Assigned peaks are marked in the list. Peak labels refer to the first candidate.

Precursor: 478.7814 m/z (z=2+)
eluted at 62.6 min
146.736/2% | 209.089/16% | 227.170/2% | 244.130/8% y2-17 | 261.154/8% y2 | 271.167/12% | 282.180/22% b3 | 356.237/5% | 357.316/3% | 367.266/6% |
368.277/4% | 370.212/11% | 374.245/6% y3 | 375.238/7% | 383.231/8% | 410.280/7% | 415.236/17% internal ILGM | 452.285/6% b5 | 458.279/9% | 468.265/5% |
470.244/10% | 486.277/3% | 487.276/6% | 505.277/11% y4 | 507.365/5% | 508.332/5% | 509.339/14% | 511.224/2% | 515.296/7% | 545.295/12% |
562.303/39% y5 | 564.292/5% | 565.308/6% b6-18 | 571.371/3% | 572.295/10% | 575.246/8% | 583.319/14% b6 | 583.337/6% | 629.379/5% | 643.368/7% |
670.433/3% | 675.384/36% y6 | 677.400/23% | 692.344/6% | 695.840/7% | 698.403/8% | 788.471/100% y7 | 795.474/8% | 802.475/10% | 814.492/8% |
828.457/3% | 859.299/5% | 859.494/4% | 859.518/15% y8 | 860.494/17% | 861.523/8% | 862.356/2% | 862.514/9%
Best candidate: PAILGMINK (firm)
Mods: none | Elemental formula: C43H77N11O11S | Theoretical neutral mass: 955.5525 Da | Explained intensity: 47% | Bonds covered: 7 of 8 | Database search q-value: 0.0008 | Taxon: Flavobacterium johnsoniae | Measured neutral mass: 955.548 Da

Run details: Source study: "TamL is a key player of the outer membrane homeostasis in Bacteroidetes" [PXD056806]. Sample from Flavobacterium johnsoniae. Sample details: medium: CYE medium. The peptides come from proteins digested with trypsin. The mass spectrometer used for acquisition was timsTOF Pro.